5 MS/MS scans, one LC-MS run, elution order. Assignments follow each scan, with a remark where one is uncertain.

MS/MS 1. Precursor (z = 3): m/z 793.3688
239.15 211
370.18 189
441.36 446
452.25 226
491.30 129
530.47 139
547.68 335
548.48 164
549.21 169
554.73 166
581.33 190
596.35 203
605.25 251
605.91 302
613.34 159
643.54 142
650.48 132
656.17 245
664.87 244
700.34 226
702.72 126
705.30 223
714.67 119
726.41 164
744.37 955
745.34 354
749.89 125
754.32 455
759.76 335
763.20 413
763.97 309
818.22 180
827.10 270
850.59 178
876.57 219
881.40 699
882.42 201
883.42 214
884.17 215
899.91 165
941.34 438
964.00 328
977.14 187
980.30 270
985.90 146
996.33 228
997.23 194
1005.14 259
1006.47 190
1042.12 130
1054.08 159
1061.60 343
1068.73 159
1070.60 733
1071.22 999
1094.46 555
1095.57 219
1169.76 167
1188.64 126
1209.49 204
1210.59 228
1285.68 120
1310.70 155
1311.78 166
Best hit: THMQDLKDVTN[+0.9840]NVHYENYR (confidence 0.70) / THMQDLKDVTNN[+0.9840]VHYENYR (confidence 0.25)
These differ only in where the modification sits.
Taxon: Homo sapiens
Peaks accounted for (first sequence): 744.37 -> y5; 1070.60 -> y17^2; 881.40 -> y6; 1094.46 -> y8; 441.36 -> y6^2; 941.34 -> y15^2; 763.20 -> y12^2; 745.34 -> y5 M+1; 759.76 -> y18^3; 547.68 -> y8^2; 964.00 -> b16^2; 980.30 -> y7; 827.10 -> y13^2; 1005.14 -> y16^2; 605.25 -> y9^2; 656.17 -> y10^2; 452.25 -> y3; 705.30 -> y11^2; 1095.57 -> y8 M+1; 883.42 -> y14^2; 239.15 -> b2; 1209.49 -> y9; 596.35 -> y9-H2O^2 or b5-NH3; 882.42 -> y6 M+1; 581.33 -> y4; 370.18 -> b3; 818.22 -> b14^2 or y13-H2O^2; 899.91 -> b15^2; 726.41 -> b6 or y5-H2O; 613.34 -> b5; 1310.70 -> y10

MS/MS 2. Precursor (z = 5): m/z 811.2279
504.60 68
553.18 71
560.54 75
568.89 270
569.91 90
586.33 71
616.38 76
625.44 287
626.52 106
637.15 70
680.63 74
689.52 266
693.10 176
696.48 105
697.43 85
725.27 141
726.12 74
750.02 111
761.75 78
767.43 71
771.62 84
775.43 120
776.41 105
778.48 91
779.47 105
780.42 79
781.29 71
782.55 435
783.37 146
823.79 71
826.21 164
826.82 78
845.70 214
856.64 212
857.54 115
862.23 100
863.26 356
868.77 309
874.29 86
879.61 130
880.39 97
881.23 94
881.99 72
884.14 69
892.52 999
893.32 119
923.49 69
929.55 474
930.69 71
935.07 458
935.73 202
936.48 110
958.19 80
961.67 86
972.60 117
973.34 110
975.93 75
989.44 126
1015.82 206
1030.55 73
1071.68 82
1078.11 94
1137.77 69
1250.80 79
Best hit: KLHEEEIQELQAQIQEQHVQ[+0.9840]IDVDVSKPDLTAALR (confidence 0.20) / KLHEEEIQELQ[+0.9840]AQIQEQHVQIDVDVSKPDLTAALR (confidence 0.15) / KLHEEEIQELQAQ[+0.9840]IQEQHVQIDVDVSKPDLTAALR (confidence 0.10) / KLHEEEIQELQAQIQEQ[+0.9840]HVQIDVDVSKPDLTAALR (confidence 0.10)
These differ only in where the modification sits.
Peaks accounted for (first sequence): 892.52 -> y24^3; 935.07 -> y25^3; 868.77 -> y23^3; 625.44 -> b10^2; 568.89 -> b9^2; 689.52 -> b11^2; 845.70 -> b14^2; 856.64 -> y8; 693.10 -> y13^2; 826.21 -> y22^3; 879.61 -> b7; 989.44 -> y18^2 or b8-H2O; 857.54 -> y8 M+1; 961.67 -> b24^3; 1071.68 -> y10; 637.15 -> b5

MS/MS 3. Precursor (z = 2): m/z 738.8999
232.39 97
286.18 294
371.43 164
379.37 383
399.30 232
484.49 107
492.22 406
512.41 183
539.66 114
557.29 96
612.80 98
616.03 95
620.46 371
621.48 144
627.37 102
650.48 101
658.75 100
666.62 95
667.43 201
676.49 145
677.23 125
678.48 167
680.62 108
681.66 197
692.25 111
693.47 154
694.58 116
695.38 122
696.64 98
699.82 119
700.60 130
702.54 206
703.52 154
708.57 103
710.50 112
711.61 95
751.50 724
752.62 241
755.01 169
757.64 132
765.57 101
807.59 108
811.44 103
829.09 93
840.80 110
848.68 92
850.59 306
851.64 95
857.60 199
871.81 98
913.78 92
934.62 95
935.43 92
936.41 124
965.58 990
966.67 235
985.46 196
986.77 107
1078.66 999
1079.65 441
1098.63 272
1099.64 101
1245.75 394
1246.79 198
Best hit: DLGILDVMQIFGR (confidence 0.99)
Calculated monoisotopic mass: 1475.7806 Da
Error: +3.1 ppm
Taxon: Homo sapiens
Residues whose order the peaks leave open: L2-G3, G12-R13
Peaks accounted for: 1078.66 -> y9; 965.58 -> y8; 751.50 -> y6; 1079.65 -> y9 M+1; 492.22 -> y4; 1245.75 -> b11; 379.37 -> y3; 620.46 -> y5; 850.59 -> y7; 286.18 -> b3; 1098.63 -> b10; 752.62 -> y6 M+1; 966.67 -> y8 M+1; 399.30 -> b4; 857.60 -> b8; 1246.79 -> b11 M+1; 681.66 -> y12^2; 985.46 -> b9; 512.41 -> b5; 621.48 -> y5 M+1; 484.49 -> a5; 708.57 -> b7-H2O; 627.37 -> b6; 1099.64 -> b10 M+1; 851.64 -> y7 M+1

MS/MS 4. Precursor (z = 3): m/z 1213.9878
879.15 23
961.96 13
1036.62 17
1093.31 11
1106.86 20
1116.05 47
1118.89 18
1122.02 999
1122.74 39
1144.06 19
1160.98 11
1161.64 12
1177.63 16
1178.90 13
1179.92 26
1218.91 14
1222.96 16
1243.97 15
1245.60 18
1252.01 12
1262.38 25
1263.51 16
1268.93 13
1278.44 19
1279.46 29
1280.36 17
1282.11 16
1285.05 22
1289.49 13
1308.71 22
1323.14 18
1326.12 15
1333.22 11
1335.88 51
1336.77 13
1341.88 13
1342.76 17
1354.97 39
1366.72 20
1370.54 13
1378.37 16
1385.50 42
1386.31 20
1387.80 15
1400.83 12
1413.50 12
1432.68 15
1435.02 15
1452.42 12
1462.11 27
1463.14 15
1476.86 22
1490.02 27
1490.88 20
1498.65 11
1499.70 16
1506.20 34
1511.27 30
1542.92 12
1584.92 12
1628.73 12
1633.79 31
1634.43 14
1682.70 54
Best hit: YLPPATQVVLISATLPHEILEMTNKFMTDPIR via the M+1 peak (confidence 0.80) / YLPPATQVVLISATLPHEILEMTN[+0.9840]KFMTDPIR (confidence 0.10)
Either deamidation, or the instrument picked a heavier isotope.
Taxon: Homo sapiens
Peaks accounted for (first sequence): 1122.02 -> y30^3; 1385.50 -> y24^2; 1279.46 -> y22^2

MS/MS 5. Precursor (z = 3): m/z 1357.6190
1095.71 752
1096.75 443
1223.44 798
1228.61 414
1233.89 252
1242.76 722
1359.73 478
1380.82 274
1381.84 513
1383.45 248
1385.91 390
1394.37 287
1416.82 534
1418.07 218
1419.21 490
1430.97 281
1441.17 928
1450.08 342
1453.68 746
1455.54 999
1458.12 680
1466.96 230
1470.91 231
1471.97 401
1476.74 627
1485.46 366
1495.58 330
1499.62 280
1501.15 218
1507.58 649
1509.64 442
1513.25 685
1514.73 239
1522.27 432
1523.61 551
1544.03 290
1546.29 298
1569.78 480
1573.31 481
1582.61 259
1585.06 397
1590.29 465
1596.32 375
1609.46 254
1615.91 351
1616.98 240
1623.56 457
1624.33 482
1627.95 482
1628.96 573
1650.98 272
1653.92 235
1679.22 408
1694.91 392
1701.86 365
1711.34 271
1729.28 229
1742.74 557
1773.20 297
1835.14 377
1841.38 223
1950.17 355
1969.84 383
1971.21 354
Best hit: SLGQNPTEAELQDMINEVDADGN[+0.9840]GTIDFPEFLTMMAR (confidence 0.30) / SLGQNPTEAELQDMIN[+0.9840]EVDADGNGTIDFPEFLTMMAR (confidence 0.05)
These differ only in where the modification sits.
Peaks accounted for (first sequence): 1095.71 -> y9; 1242.76 -> y10; 1628.96 -> y14; 1627.95 -> b15; 1096.75 -> y9 M+1; 1514.73 -> b14; 1470.91 -> y12

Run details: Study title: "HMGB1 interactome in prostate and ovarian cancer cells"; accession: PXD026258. Material from Homo sapiens was analysed. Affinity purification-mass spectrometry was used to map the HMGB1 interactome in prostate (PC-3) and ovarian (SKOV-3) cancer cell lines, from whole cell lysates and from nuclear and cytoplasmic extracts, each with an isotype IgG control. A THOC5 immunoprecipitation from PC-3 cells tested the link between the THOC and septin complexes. Recorded for this sample: material: cancer cells. The digestion used trypsin. Fragmentation was carried out by CID, with LTQ Orbitrap Velos as the instrument. Expect fragment mass errors of up to 0.5 m/z.